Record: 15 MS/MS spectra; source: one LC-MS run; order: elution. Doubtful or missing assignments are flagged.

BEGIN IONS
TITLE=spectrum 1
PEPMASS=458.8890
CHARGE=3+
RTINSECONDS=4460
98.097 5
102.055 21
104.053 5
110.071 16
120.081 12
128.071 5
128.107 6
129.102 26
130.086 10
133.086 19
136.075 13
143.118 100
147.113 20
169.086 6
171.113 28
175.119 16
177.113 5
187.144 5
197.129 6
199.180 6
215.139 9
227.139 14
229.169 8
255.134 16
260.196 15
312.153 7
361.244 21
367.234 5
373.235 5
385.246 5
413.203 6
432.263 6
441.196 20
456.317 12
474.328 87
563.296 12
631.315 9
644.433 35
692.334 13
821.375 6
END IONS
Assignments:
* 147.11 = y1
* 432.26 = y3
* 563.30 = y4
* 692.33 = y5
* 821.38 = y6
* 255.13 = b2
* 312.15 = b3
* 441.20 = b4
* 129.10 = y1-18
* 130.09 = y1-17
* 98.10 = a1
* 227.14 = a2
* 413.20 = a4
* 102.06 = immonium E
* 104.05 = immonium M
ID: (+26)-VEGELEEMERK [0.85]; or none of these [0.15]
Mods: an acetaldehyde adduct on the N-terminus | From protein: Myosin-10 (Myh10, Q61879) | Location: 871-881 | Taxon: Mus musculus

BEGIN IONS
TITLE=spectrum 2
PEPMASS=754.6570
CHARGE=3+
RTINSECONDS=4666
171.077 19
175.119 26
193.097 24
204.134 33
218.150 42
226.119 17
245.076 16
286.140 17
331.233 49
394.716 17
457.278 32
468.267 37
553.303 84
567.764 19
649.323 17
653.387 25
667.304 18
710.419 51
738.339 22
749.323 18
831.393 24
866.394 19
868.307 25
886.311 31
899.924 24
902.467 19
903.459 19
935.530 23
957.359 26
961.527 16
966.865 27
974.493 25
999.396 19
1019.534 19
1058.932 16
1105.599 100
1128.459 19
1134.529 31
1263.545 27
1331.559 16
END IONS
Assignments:
* 218.15 = y2
* 331.23 = y3
* 394.72 = y7^2+
* 903.46 = y8
* 974.49 = y9
* 1134.53 = y10
* 567.76 = y10^2+
* 1263.55 = y11
* 831.39 = y15^2+
* 899.92 = y16^2+
* 886.31 = b7
* 999.40 = b8
* 1128.46 = b9
* 868.31 = b7-18
* 957.36 = b16-18^2+
* 286.14 = GDL internal
ID: EC(cam)C(pam)HGDLLEC(cam)ADDRADLAK [0.75]; or none of these [0.25]

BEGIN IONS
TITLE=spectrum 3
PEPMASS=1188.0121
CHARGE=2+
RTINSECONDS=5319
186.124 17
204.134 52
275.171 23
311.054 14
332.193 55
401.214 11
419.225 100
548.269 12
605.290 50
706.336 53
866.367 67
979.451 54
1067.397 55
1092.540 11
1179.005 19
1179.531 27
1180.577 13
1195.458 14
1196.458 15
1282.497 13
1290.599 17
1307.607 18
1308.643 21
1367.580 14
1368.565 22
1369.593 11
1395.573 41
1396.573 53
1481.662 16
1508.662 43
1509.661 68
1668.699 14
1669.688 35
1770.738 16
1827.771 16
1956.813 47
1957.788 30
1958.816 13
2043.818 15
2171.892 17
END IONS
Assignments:
* 204.13 = y2
* 275.17 = y3
* 332.19 = y4
* 419.23 = y5
* 548.27 = y6
* 605.29 = y7
* 1770.74 = b14
* 1827.77 = b15
* 1956.81 = b16
* 2043.82 = b17
* 2171.89 = b19
* 186.12 = y2-18
* 401.21 = y5-18
* 1481.66 = y14-18
* 1179.01 = prec-18^2+
ID: NMLIDC(cam)ENQC(cam)VIIS(ph)GESGAGK [0.70]; or none of these [0.30]

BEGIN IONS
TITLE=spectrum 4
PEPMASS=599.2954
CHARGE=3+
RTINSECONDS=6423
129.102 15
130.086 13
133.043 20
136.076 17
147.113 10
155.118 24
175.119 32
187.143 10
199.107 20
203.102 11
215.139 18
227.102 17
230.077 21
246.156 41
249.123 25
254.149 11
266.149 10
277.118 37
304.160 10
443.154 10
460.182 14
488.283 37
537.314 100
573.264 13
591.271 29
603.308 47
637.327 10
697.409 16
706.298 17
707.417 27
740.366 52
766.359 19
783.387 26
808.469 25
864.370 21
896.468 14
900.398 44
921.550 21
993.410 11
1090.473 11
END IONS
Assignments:
* 175.12 = y1
* 246.16 = y2
* 488.28 = y4
* 603.31 = y5
* 740.37 = y6
* 900.40 = y7
* 155.12 = b1
* 783.39 = b6
* 896.47 = b7
* 266.15 = b2-17
* 254.15 = b4-18^2+
* 766.36 = b6-17
* 133.04 = immonium C(cam)
ID: (+26)-KQELEEIC(cam)HDLEAR [0.85]; or none of these [0.15]
Mods: an acetaldehyde adduct on the N-terminus and carbamidomethylation on C8 | From protein: Myosin-9 (Myh9, Q8VDD5) | Location: 910-923 | Taxon: Mus musculus

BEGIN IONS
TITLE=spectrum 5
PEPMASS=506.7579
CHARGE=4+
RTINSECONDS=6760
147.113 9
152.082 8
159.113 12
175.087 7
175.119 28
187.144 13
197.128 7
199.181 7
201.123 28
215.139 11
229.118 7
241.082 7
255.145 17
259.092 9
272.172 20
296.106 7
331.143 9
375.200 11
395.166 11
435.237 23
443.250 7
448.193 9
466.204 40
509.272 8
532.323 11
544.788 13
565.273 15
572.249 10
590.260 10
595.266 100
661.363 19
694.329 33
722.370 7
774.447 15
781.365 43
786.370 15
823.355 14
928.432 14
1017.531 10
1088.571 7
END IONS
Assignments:
* 175.12 = y1
* 532.32 = y4
* 661.36 = y5
* 774.45 = y6
* 1017.53 = y8
* 509.27 = y8^2+
* 1088.57 = y9
* 544.79 = y9^2+
* 395.17 = b3
* 466.20 = b4
* 565.27 = b5
* 823.36 = b7
* 448.19 = b4-18
* 152.08 = a1
ID: (ac)-HSQAVEELADQLEQTKR [0.85]; or none of these [0.15]
Mods: acetylation on the N-terminus | Formula: C84H138N26O32 | From protein: Myosin-9 (Myh9, Q8VDD5) | Location: 1194-1210 | Taxon: Mus musculus

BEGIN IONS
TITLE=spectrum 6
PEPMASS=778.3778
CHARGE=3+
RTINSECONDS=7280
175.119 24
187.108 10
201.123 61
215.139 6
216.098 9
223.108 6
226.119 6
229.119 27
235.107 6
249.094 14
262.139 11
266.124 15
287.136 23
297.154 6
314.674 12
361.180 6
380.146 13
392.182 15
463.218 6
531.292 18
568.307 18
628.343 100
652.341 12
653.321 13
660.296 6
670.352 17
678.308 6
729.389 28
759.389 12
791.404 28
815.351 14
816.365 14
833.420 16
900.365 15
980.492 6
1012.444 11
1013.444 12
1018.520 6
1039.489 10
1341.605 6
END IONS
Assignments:
* 175.12 = y1
* 361.18 = y3
* 531.29 = y5
* 628.34 = y6
* 314.67 = y6^2+
* 791.40 = y7
* 1039.49 = y9
* 1341.61 = y13
* 226.12 = b2-18
* 216.10 = GGT internal
* 392.18 = DLY internal
* 463.22 = DLYA internal
ID: KDLYAN(deam)TALSGGTTM(ox)YPGIADR isolated at M+1 [0.80]; or KDLYANTALSGGTTM(ox)YPGIADR isolated at M+2 [0.10]
From protein: Actin, cytoplasmic 1 (Actb, Q3UAA9) | Location: 291-312 | Taxon: Mus musculus

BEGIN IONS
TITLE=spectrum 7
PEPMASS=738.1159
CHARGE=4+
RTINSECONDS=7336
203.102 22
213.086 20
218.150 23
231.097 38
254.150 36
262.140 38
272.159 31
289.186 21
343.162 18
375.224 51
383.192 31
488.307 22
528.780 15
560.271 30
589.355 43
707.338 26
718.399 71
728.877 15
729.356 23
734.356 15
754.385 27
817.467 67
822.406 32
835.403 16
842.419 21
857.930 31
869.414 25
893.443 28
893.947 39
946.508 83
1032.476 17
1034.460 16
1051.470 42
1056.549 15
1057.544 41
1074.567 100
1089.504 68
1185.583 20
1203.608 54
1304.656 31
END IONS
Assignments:
* 218.15 = y2
* 289.19 = y3
* 822.41 = y14^2+
* 857.93 = y15^2+
* 893.44 = y16^2+
* 560.27 = b4
* 707.34 = b5
* 835.40 = b6
* 1051.47 = b8
* 272.16 = y3-17
* 1074.57 = y10-18
* 1034.46 = b8-17
* 343.16 = VNE internal
* 893.95 = y16^2+ M+1
ID: (+26)-KFEEFQTDLAAHEERVNEVSQFAAK [0.35]; or none of these [0.65]

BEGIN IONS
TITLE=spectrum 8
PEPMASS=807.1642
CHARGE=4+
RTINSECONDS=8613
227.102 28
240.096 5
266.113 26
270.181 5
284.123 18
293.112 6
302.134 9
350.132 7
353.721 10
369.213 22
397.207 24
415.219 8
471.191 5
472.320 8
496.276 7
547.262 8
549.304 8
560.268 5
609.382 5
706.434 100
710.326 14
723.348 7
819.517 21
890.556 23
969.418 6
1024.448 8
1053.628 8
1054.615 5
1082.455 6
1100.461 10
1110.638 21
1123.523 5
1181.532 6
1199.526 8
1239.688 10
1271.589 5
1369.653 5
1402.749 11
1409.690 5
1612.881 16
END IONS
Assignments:
* 472.32 = y4
* 609.38 = y5
* 706.43 = y6
* 353.72 = y6^2+
* 819.52 = y7
* 890.56 = y8
* 1053.63 = y9
* 1110.64 = y10
* 1239.69 = y11
* 1402.75 = y12
* 1612.88 = y14
* 302.13 = b3
* 415.22 = b4
* 227.10 = b2-18
* 284.12 = b3-18
* 397.21 = b4-18
* 496.28 = b5-18
* 270.18 = GIV internal
* 293.11 = YE internal
* 350.13 = YEG internal
* 560.27 = PIYEG internal
ID: (ac)-TTGIVMDSGDGVTHTVPIYEGYALPHAILR [0.35]; or none of these [0.65]

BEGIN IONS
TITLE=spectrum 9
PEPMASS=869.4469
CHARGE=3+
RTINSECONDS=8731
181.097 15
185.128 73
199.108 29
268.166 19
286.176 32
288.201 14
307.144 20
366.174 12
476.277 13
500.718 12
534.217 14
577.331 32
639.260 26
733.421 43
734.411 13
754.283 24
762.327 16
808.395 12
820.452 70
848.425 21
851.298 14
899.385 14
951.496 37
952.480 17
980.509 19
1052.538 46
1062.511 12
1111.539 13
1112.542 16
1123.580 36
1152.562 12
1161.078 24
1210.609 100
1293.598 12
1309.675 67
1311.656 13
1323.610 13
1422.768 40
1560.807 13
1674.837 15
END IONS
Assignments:
* 288.20 = y2
* 476.28 = y4
* 577.33 = y5
* 733.42 = y7
* 820.45 = y8
* 951.50 = y9
* 1052.54 = y10
* 1123.58 = y11
* 1210.61 = y12
* 1309.68 = y13
* 1422.77 = y14
* 1674.84 = y16
* 980.51 = y19^2+
* 1112.54 = y21^2+
* 1161.08 = y22^2+
* 185.13 = b2
* 286.18 = b3
* 1152.56 = y22-17^2+
* 268.17 = b3-18
* 181.10 = TP-18 internal
* 199.11 = TP internal
* 534.22 = PTYGD internal
ID: LATPTYGDLN(deam)HLVSATMSGVTTSLR [0.80]; or none of these [0.20]

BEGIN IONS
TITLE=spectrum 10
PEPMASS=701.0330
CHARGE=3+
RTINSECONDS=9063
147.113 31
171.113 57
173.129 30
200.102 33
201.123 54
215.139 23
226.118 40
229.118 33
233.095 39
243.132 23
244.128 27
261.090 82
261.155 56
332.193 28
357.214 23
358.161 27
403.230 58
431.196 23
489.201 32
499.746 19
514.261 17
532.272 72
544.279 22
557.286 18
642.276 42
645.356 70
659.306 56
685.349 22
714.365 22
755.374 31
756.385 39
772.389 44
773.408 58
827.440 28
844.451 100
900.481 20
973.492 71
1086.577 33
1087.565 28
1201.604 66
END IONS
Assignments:
* 147.11 = y1
* 261.16 = y2
* 332.19 = y3
* 403.23 = y4
* 532.27 = y5
* 645.36 = y6
* 773.41 = y7
* 844.45 = y8
* 973.49 = y9
* 1086.58 = y10
* 1201.60 = y11
* 171.11 = b1
* 431.20 = b3
* 544.28 = b4
* 659.31 = b5
* 772.39 = b6
* 900.48 = b7
* 244.13 = y2-17
* 514.26 = y5-18
* 756.39 = y7-17
* 642.28 = b5-17
* 499.75 = b8-17^2+
* 200.10 = AQ internal
* 201.12 = ID-28 internal
* 215.14 = EI-28 internal
* 229.12 = ID internal
* 233.10 = ME-28 internal
* 243.13 = EI internal
* 261.09 = ME internal
* 357.21 = DLK internal
* 358.16 = EID internal
* 489.20 = MEID internal
ID: (ac)-KMEIDLKDLEAQIEAANK [0.90]
Mods: acetylation on the N-terminus | Formula: C90H153N23O32S | From protein: Myosin-10 (Myh10, Q61879) | Location: 1621-1638 | Taxon: Mus musculus

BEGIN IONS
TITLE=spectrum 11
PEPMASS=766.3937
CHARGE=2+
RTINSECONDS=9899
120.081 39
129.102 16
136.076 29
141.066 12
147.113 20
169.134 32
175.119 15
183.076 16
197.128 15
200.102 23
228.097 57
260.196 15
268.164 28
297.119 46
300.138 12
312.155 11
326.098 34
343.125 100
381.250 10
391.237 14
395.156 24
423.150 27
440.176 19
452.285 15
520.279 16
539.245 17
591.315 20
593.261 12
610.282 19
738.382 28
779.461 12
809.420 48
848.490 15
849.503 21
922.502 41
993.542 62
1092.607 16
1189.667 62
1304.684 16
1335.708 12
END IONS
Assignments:
* 147.11 = y1
* 260.20 = y2
* 391.24 = y3
* 520.28 = y4
* 591.32 = y5
* 738.38 = y6
* 809.42 = y7
* 922.50 = y8
* 993.54 = y9
* 1092.61 = y10
* 1189.67 = y11
* 1304.68 = y12
* 228.10 = b2
* 343.13 = b3
* 440.18 = b4
* 539.25 = b5
* 610.28 = b6
* 129.10 = y1-18
* 326.10 = b3-17
* 423.15 = b4-17
* 593.26 = b6-17
* 200.10 = a2
* 169.13 = PV-28 internal
* 197.13 = PV internal
* 268.16 = PVA internal
* 312.16 = DPV internal
* 381.25 = PVAL internal
* 452.29 = PVALA internal
* 120.08 = immonium F
ID: (+26)-SNDPVALAFAEMLK [0.75]; or none of these [0.25]

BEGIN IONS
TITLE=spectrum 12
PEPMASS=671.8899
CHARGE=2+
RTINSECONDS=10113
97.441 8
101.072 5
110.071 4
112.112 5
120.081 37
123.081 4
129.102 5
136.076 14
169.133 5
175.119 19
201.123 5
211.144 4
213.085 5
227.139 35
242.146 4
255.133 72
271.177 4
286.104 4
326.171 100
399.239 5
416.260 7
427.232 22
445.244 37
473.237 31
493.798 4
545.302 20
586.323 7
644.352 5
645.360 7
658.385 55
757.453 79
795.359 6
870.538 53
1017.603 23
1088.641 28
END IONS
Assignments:
* 175.12 = y1
* 416.26 = y3
* 545.30 = y4
* 658.39 = y5
* 757.45 = y6
* 870.54 = y7
* 1017.60 = y8
* 1088.64 = y9
* 255.13 = b2
* 326.17 = b3
* 473.24 = b4
* 586.32 = b5
* 271.18 = y2-17
* 112.11 = a1
* 227.14 = a2
* 445.24 = a4
* 101.07 = immonium Q
* 120.08 = immonium F
ID: (+26)-LDAFLVLEQLR [0.90]
Mods: an acetaldehyde adduct on the N-terminus | From protein: Myosin-11 (Myh11, O08638) | Location: 690-700 | Taxon: Mus musculus

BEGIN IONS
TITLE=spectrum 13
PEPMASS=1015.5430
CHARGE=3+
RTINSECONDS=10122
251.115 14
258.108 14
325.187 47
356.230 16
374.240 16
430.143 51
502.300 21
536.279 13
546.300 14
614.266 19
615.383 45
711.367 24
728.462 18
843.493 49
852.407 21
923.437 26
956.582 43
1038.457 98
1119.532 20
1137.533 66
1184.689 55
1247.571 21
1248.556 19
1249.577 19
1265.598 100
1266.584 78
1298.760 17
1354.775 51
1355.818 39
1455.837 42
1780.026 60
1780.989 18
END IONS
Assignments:
* 374.24 = y3
* 502.30 = y4
* 615.38 = y5
* 728.46 = y6
* 843.49 = y7
* 956.58 = y8
* 1184.69 = y10
* 1354.78 = y12
* 1455.84 = y13
* 1780.03 = y16
* 251.12 = b2
* 852.41 = b8
* 923.44 = b9
* 1038.46 = b10
* 1137.53 = b11
* 1265.60 = b12
* 356.23 = y6-17^2+
* 546.30 = b5-18
* 1119.53 = b11-18
* 1247.57 = b12-18
* 1248.56 = b12-17
* 258.11 = AAD internal
* 325.19 = VQP internal
ID: (ac)-AHVTLGC(cam)AADVQPVQTGLDLLDILQQVK [0.70]; or none of these [0.30]

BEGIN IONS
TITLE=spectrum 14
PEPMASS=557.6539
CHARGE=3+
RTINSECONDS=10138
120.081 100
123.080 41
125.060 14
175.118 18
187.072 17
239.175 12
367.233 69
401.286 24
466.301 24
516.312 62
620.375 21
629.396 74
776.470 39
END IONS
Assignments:
* 175.12 = y1
* 401.29 = y3
* 516.31 = y4
* 629.40 = y5
* 776.47 = y6
* 239.18 = b2
* 367.23 = b3
* 466.30 = b4
* 620.38 = b6-18
* 187.07 = AD internal
* 120.08 = immonium F
ID: (+26)-IVQVTAADAFLDLIR [0.90]
Mods: an acetaldehyde adduct on the N-terminus | From protein: Excitatory amino acid transporter 1 (Slc1a3, P56564) | Location: 161-175 | Taxon: Mus musculus

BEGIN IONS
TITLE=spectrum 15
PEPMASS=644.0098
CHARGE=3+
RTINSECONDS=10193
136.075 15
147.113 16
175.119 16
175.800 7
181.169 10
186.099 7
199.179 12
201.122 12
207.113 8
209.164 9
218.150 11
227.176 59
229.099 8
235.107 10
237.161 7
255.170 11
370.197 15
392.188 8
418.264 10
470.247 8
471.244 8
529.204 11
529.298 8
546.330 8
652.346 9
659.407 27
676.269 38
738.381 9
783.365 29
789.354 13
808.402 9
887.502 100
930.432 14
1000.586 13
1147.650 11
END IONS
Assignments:
* 147.11 = y1
* 218.15 = y2
* 418.26 = y4
* 546.33 = y5
* 659.41 = y6
* 887.50 = y8
* 1000.59 = y9
* 1147.65 = y10
* 255.17 = b2
* 370.20 = b3
* 783.37 = b6
* 392.19 = b6^2+
* 930.43 = b7
* 201.12 = y2-17
* 529.30 = y5-17
* 237.16 = b2-18
* 227.18 = a2
* 229.10 = PM internal
* 529.20 = DFEH internal
ID: (ac)-VLDFEHFLPMLQTVAK [0.90]
Mods: acetylation on the N-terminus | Formula: C91H140N20O24S | From protein: Myosin light polypeptide 6 (Myl6, Q60605) | Location: 64-79 | Taxon: Mus musculus

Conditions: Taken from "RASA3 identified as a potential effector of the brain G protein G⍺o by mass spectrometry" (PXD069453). Sample origin: Mus musculus. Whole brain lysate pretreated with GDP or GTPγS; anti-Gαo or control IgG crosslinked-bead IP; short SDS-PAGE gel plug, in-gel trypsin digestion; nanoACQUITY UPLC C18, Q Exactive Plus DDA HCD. Sample details: material: whole brain lysate immunoprecipitate; treatment: anti-Gαo IP, GTPγS; dose: 100 µM nucleotide; extract: gel plug in-gel tryptic digest. Protease: trypsin. These spectra were measured on Q Exactive Plus.